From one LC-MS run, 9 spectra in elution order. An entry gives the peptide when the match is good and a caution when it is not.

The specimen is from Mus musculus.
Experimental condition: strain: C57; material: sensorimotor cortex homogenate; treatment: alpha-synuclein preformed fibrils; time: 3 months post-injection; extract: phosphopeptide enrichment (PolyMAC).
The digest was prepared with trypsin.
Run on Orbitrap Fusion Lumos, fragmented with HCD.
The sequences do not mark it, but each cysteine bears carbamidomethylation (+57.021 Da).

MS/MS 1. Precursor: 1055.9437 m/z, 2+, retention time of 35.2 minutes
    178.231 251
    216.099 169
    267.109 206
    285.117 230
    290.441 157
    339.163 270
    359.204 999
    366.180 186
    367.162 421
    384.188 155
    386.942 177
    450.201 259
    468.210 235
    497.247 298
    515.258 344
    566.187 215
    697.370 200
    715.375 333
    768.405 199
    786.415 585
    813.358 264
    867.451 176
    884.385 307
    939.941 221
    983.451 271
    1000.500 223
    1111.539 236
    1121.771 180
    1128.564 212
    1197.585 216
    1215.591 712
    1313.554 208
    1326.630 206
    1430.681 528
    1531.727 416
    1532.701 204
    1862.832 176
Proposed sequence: QSS(ph)VTSQSQDVASLSS(ph)PSR
Certainty: 60%
Close rivals: QS(ph)SVTSQSQDVASLSS(ph)PSR (confidence 30%)
The fragments leave the site open.
Taxon: Mus musculus
Interpreted peaks, assuming the first:
  359.204 y_3
  1215.591 y_12-H3PO4
  786.415 y_8-H3PO4
  1430.681 y_14-H3PO4
  1531.727 y_15-H3PO4
  515.258 y_5-H3PO4
  715.375 y_7-H3PO4
  884.385 y_8
  983.451 y_9
  813.358 y_7
  285.117 b_3-H3PO4
  1000.500 y_10-H3PO4
  566.187 b_5-NH3
  1128.564 y_11-H3PO4
  1313.554 y_12
  216.099 b_2
  384.188 b_4-H3PO4

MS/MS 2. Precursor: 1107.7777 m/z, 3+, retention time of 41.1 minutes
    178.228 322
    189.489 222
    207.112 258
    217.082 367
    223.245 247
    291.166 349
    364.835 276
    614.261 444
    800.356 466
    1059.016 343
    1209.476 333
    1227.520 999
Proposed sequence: unassigned

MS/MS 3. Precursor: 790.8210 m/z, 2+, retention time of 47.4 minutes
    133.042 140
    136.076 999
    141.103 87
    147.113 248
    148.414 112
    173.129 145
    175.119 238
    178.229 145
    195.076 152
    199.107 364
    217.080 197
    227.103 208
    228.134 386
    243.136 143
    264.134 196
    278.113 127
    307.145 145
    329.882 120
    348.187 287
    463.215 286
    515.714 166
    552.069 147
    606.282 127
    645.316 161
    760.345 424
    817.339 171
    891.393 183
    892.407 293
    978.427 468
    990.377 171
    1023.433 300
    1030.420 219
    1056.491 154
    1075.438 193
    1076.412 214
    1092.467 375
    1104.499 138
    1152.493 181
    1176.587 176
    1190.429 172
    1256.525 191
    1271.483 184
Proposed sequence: GGLYNSMDS(ph)LDSNK
Certainty: 99%
Modifications: phosphorylation on S9 | Taxon: Mus musculus
Interpreted peaks:
  136.076 imm Y
  978.427 y_9-H3PO4
  760.345 y_7-H3PO4
  228.134 b_3
  1092.467 y_10-H3PO4
  348.187 y_3
  463.215 y_4
  147.113 y_1
  891.393 y_8-H3PO4
  1190.429 y_10
  645.316 y_6-H3PO4
  278.113 internal YN

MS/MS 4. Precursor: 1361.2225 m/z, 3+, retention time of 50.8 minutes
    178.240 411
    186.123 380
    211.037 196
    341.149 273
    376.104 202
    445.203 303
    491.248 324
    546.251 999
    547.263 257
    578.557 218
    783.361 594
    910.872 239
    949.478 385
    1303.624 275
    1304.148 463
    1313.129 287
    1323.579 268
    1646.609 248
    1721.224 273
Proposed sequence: DSGGKTPGDFNYAYQKPENAAGS(ph)PDEEDYDYESQEK
Certainty: 55%
Close rivals: something else (confidence 45%)
Interpreted peaks:
  546.251 b_6
  783.361 y_6
  491.248 y_4
  445.203 b_5
  1646.609 y_13

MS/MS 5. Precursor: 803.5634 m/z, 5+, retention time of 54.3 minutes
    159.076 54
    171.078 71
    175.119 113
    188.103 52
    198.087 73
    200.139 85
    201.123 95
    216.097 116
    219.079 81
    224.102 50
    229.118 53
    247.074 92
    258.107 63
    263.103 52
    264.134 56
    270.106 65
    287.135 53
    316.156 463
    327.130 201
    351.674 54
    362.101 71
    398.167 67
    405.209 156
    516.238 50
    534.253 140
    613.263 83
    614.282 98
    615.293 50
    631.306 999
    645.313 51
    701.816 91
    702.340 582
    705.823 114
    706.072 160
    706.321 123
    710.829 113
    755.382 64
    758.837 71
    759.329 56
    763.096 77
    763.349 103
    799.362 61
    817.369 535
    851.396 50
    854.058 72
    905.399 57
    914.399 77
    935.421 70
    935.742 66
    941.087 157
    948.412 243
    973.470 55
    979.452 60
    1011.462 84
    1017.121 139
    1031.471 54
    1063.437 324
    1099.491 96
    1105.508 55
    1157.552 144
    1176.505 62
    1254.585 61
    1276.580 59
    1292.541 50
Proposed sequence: (ac)-AGYLSPAAYMYVEEQEYLQAYEDVLERY(ph)KDER
Certainty: 45%
Close rivals: (ac)-AGYLSPAAYMYVEEQEY(ph)LQAYEDVLERYKDER (confidence 5%); something else (confidence 50%)
The fragments leave the site open.
Interpreted peaks, assuming the first:
  631.306 b_6
  702.340 b_7
  405.209 internal YLQ
  534.253 b_5
  175.119 y_1
  701.816 y_10^2+
  171.078 b_2
  755.382 b_8-H2O
  287.135 y_2-NH3
  516.238 b_5-H2O

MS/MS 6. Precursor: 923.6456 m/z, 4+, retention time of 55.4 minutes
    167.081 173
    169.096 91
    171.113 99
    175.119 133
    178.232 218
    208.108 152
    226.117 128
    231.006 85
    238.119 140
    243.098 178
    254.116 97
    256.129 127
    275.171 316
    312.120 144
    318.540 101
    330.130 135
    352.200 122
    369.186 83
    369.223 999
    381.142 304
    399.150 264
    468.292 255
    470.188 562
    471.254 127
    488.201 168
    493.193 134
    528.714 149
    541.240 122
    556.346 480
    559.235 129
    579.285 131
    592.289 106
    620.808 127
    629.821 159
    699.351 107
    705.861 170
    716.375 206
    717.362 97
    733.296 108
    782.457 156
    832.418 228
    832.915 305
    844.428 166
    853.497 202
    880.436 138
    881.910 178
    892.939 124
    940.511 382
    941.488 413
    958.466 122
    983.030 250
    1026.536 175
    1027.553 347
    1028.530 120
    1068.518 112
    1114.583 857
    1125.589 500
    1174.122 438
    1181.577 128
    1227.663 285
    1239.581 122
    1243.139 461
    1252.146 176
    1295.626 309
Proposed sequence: (ac)-AESSAATQS(ph)PSVSSSSSGAEPSALGGGGGS(ph)PGACPALGAK
Certainty: 30%
Close rivals: (ac)-AESSAATQS(ph)PSVSSSSSGAEPS(ph)ALGGGGGSPGACPALGAK (confidence 20%); something else (confidence 50%)
The fragments leave the site open.
Interpreted peaks, assuming the first:
  470.188 b_5-H2O
  556.346 y_6
  941.488 y_10
  275.171 y_3
  1295.626 y_16-H3PO4
  832.915 y_20-H3PO4^2+ 13C
  399.150 b_4-H2O
  832.418 y_20-H3PO4^2+
  716.375 y_7
  243.098 b_2
  488.201 b_5
  844.428 y_9
  312.120 b_3-H2O
  238.119 internal PSA-H2O
  330.130 b_3
  559.235 b_6
  226.117 internal PGA
  1181.577 y_14-H3PO4
  256.129 internal PSA
  471.254 y_10^2+
  699.351 y_7-NH3

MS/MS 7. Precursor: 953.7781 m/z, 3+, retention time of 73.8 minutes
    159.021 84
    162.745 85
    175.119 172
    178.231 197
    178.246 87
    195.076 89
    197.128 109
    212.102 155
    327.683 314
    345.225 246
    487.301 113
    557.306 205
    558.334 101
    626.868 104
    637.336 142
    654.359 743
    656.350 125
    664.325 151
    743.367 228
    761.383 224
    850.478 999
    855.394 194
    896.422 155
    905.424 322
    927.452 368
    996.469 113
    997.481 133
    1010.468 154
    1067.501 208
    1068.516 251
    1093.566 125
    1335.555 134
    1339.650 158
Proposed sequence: TYET(ph)PPPSPGLDPTFSNQPVPPDAVR
Certainty: 35%
Close rivals: T(ph)YETPPPSPGLDPTFSNQPVPPDAVR (confidence 25%); TYETPPPS(ph)PGLDPTFSNQPVPPDAVR (confidence 20%); TYETPPPSPGLDPTFS(ph)NQPVPPDAVR (confidence 5%); something else (confidence 15%)
The fragments leave the site open.
Taxon: Mus musculus
Interpreted peaks, assuming the first:
  850.478 y_8
  654.359 y_6
  327.683 y_6^2+
  345.225 y_3
  557.306 y_5
  855.394 b_8-H3PO4
  175.119 y_1
  637.336 y_6-NH3
  1335.555 b_12
  197.128 internal PV

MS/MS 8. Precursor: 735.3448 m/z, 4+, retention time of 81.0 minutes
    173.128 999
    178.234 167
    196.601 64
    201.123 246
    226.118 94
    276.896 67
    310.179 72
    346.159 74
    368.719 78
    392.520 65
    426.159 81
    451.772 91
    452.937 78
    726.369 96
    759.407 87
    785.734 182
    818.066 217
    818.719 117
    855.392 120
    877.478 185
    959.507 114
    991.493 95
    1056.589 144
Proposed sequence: SLS(ph)TSGES(ph)LYHVLGLDKNATSDDIKK
Certainty: 10%
Close rivals: SLS(ph)TS(ph)GESLYHVLGLDKNATSDDIKK (confidence 10%); SLSTS(ph)GES(ph)LYHVLGLDKNATSDDIKK (confidence 10%); something else (confidence 70%)
The fragments leave the site open.
Interpreted peaks, assuming the first:
  173.128 a_2
  201.123 b_2
  877.478 y_8
  991.493 y_9
  759.407 y_14^2+

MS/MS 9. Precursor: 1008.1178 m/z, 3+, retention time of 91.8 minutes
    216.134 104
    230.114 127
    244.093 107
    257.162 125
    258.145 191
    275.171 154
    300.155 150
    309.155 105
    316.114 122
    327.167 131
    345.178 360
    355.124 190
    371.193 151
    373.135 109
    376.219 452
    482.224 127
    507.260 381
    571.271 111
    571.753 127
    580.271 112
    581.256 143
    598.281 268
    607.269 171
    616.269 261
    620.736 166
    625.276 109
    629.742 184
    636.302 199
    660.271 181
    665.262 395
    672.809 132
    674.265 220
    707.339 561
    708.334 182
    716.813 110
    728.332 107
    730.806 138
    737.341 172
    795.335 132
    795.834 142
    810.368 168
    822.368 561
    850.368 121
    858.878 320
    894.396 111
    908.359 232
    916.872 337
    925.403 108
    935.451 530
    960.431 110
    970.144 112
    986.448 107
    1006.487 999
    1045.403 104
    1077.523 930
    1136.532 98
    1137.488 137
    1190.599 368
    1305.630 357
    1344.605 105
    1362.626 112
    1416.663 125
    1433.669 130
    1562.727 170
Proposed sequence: KSEPSS(ph)PDHGSSAIEQDLAALDAEMTQK
Certainty: 75%
Close rivals: KSEPS(ph)SPDHGSSAIEQDLAALDAEMTQK (confidence 15%)
The fragments leave the site open.
Interpreted peaks, assuming the first:
  1006.487 y_9
  1077.523 y_10
  707.339 y_6
  822.368 y_7
  935.451 y_8
  376.219 y_3
  665.262 b_13-H2O^2+
  507.260 y_4
  1190.599 y_11
  345.178 b_3
  1305.630 y_12
  916.872 b_17^2+
  598.281 b_6-H3PO4
  908.359 b_17-NH3^2+
  674.265 b_13^2+
  636.302 y_5
  258.145 y_2-NH3
  355.124 internal EQD-H2O
  629.742 b_12-H2O^2+
  1562.727 y_14
  810.368 b_8-H3PO4
  275.171 y_2
  371.193 internal IEQ
  300.155 internal DLA
  795.834 b_15^2+ 13C
  730.806 b_14^2+
  795.335 b_15^2+
  327.167 b_3-H2O
  230.114 internal TQ
  257.162 y_2-H2O
  1416.663 y_13-NH3
  316.114 internal DAE
  1362.626 b_14-H3PO4
  625.276 b_13-H3PO4^2+
  373.135 internal EQD
  244.093 internal QD
  216.134 b_2
  1045.403 b_9